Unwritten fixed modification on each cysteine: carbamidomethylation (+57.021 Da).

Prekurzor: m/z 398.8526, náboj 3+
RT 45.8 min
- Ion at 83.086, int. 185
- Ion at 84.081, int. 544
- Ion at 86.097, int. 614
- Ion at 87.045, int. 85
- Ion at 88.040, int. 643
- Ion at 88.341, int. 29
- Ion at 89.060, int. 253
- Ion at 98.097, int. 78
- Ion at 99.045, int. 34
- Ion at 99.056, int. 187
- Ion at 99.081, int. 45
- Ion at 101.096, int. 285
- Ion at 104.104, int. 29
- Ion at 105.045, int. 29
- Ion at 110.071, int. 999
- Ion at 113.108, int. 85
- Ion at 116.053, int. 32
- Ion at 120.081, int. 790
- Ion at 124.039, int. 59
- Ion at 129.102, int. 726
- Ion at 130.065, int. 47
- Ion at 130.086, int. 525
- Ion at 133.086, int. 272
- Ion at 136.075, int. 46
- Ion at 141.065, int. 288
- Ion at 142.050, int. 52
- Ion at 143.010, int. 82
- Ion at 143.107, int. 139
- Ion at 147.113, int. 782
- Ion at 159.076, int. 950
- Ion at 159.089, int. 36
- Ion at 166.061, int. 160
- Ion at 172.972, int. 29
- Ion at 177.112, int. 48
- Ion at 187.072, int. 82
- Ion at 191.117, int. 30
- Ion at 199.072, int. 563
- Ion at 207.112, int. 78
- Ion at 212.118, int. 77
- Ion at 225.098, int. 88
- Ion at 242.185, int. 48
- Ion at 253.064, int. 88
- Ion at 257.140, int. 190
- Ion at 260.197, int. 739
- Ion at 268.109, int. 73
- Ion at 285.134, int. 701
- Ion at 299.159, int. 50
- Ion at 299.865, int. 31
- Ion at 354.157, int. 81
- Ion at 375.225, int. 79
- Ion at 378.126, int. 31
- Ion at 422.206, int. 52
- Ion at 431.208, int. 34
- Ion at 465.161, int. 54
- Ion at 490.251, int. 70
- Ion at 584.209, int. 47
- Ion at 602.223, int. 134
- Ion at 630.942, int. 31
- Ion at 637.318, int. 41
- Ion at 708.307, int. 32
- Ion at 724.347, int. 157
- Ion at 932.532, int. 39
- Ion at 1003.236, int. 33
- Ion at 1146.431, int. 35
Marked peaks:
ion	m/z
imm H	110.071
a2	159.076
imm F	120.081
y1	147.113
y2	260.197
y1-H2O	129.102
FH internal	285.134
a1	88.040
imm L/I	86.097
imm K-NH3	84.081
y1-NH3	130.086
FH-CO internal	257.140
y6	724.347
HS internal	225.098
b2	187.072
y3	375.225
y4	490.251
SFDD internal	465.161
y7-H2O++	422.206
y2-H2O	242.185
y5	637.318
y7++	431.208
FDD internal	378.126
Top candidate: DAFHSFDDLK (almost certain)
Mods: none; Formula: C54H75N13O18; Mass error: +0.6 ppm; Bonds covered: 8 of 9; Measured neutral mass: 1193.536 Da

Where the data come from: Phosphopeptide enrichment by HAMMOC; proteomics LC-MS/MS processed with MaxQuant. Peptides were generated by digestion with trypsin.